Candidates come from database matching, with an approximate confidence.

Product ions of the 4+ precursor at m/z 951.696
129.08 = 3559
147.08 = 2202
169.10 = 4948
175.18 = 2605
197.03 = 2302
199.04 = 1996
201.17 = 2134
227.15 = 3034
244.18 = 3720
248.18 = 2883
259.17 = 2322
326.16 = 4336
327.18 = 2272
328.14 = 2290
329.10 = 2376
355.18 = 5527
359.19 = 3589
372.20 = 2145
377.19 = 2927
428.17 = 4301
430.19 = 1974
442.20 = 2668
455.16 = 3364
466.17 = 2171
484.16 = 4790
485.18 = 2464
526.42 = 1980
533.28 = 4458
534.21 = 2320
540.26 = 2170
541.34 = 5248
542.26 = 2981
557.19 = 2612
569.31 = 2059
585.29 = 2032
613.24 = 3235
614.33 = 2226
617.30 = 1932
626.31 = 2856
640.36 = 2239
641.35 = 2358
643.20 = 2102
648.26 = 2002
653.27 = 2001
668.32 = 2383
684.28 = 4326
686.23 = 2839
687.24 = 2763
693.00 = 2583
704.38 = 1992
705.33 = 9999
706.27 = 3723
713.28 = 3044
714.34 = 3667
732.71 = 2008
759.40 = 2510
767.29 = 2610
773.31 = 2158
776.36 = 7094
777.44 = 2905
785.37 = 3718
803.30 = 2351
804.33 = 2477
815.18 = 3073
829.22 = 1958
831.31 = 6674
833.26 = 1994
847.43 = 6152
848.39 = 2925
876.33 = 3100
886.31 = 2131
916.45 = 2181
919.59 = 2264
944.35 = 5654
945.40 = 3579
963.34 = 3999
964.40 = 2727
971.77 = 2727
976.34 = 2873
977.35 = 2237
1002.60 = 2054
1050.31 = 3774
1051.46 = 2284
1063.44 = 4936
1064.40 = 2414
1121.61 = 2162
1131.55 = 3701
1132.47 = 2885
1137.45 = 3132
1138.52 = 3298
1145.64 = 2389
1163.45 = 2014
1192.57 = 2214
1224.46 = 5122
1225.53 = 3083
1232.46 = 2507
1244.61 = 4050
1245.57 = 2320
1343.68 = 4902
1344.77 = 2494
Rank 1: DGSSVEEVKAELVPEQEEAM(+15.99)LPVEESEAAGDGVETK
Estimated probability: 0.99
Alternatives: none close
Monoisotopic mass: 3802.7466 Da
Matched intensity: 37%
Cleavages seen: 18 of 35
Taxon: Mus musculus
Order not shown by the fragments: D1-E7, P14-E24, G32-V33
Interpreted peaks:
ion	m/z
y(1)-H2O	129.08
y(1)	147.08
y(2)	248.18
b(4)-H2O	329.10
y(3)	377.19
b(5)-H2O	428.17
b(9)^2+	466.17
y(5)	533.28
b(6)-H2O	557.19
y(6)	648.26
b(7)-H2O	686.23
b(7)	704.38
y(7)	705.33
y(7) isotope	706.27
y(15)^2+ or y(8)-NH3	759.40
y(8)	776.36
y(8) isotope	777.44
b(15)^2+ or b(8)-H2O	785.37
b(8)	803.30
y(9)	847.43
y(9) isotope	848.39
y(10)	976.34
y(10) isotope	977.35
b(10)	1002.60
y(11)	1063.44
y(11) isotope	1064.40
b(11)	1131.55
b(11) isotope	1132.47
y(12)	1192.57
b(12)	1244.61
b(12) isotope	1245.57
b(13)	1343.68
b(13) isotope	1344.77

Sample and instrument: Material from Mus musculus was analysed. Sample details: material: endothelial cells. For these measurements the instrument was Orbitrap Fusion Lumos. MS2 resolution: low (0.5 m/z tolerance).